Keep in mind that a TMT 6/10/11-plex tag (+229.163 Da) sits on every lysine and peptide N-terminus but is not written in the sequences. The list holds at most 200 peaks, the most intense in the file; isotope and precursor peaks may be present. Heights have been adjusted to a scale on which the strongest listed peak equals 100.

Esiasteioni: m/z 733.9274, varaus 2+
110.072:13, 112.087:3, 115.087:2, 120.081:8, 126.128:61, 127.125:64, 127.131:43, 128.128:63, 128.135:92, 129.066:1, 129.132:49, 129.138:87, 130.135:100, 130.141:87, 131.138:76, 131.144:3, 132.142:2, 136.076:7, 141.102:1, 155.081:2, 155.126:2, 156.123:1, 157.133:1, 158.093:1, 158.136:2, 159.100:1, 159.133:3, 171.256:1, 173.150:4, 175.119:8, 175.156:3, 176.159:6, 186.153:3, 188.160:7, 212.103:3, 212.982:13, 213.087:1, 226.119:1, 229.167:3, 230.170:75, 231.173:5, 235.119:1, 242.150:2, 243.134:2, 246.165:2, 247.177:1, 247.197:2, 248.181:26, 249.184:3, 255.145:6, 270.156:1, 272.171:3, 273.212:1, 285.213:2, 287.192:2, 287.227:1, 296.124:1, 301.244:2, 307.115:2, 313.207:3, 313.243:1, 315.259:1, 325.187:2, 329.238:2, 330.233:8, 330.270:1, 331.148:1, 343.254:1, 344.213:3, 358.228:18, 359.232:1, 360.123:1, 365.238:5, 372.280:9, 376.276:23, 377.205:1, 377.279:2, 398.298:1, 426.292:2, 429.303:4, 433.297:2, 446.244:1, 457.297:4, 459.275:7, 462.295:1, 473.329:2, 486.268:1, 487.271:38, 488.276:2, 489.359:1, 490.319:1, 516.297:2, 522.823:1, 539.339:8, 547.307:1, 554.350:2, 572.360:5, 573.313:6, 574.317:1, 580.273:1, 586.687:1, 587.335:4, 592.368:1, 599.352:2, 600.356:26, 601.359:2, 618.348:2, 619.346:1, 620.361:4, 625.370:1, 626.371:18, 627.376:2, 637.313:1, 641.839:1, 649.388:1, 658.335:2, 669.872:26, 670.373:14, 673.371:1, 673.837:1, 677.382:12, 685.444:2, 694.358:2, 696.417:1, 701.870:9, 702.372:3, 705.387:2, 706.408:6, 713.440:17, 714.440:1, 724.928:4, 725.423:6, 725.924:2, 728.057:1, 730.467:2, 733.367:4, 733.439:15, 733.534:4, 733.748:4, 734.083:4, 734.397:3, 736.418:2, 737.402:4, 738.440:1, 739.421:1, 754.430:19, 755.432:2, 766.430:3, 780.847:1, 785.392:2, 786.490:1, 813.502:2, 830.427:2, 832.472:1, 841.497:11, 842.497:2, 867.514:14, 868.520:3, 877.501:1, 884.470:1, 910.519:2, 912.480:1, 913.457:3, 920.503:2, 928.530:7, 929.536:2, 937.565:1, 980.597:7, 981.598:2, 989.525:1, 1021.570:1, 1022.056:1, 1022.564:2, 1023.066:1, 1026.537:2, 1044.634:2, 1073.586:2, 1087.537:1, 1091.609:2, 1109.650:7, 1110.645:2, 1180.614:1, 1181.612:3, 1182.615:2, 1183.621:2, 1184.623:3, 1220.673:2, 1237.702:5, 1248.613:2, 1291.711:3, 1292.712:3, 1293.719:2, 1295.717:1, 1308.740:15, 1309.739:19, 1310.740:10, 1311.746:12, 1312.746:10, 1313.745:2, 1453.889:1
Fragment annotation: 130.135 reporter ion | 128.135 reporter ion | 129.138 reporter ion | 130.141 reporter ion | 131.138 reporter ion | 230.170 cleaved tag | 127.125 reporter ion | 128.128 reporter ion | 126.128 reporter ion | 129.132 reporter ion | 127.131 reporter ion | 487.271 b2 | 600.356 b3 | 376.276 y1 | 754.430 y4 | 626.371 y3 | 358.228 b1 | 713.440 b4 | 867.514 y5 | 841.497 b5 | 330.233 a1 | 539.339 y2 | 1109.650 y7 | 980.597 y6 | 459.275 a2 | 136.076 Y immonium | 928.530 b6 | 725.423 p-NH3^2+ | 572.360 a3 | 231.173 cleaved tag 13C | 737.402 y4-NH3 | 724.928 p-H2O^2+ | 131.144 reporter ion | 868.520 y5 13C | 601.359 b3 13C | 377.279 y1 13C | 910.519 b6-H2O | 627.376 y3 13C | 132.142 reporter ion 13C | 813.502 a5 | 842.497 b5 13C | 1073.586 b7-H2O | 981.598 y6 13C | 488.276 b2 13C | 1110.645 y7 13C | 929.536 b6 13C | 685.444 a4 | 755.432 y4 13C | 725.924 p-NH3^2+ 13C | 736.418 y4-H2O | 714.440 b4 13C | 359.232 b1 13C | 696.417 b4-NH3
Match: QEIIQSYK
Confidence: near certain
Modified residues: only the fixed ones; Molecular formula: C61[13C]8H113N13[15N]2O19; Mass error: -9.8 ppm; Share of listed intensity explained: 69%; Bond coverage: 7 of 7; Protein: Annexin (ANXA6, F6W787); Residues the ladder does not order: none

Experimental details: Sample origin: Equus caballus. Sample details: strain: Warmblood; material: gluteus medius muscle; mixed groups: myofibrillar myopathy and control horses in one TMT10 set; extract: RIPA buffer protein extract, tryptic peptides. The digesting enzyme was trypsin. The spectra were recorded on Q Exactive HF.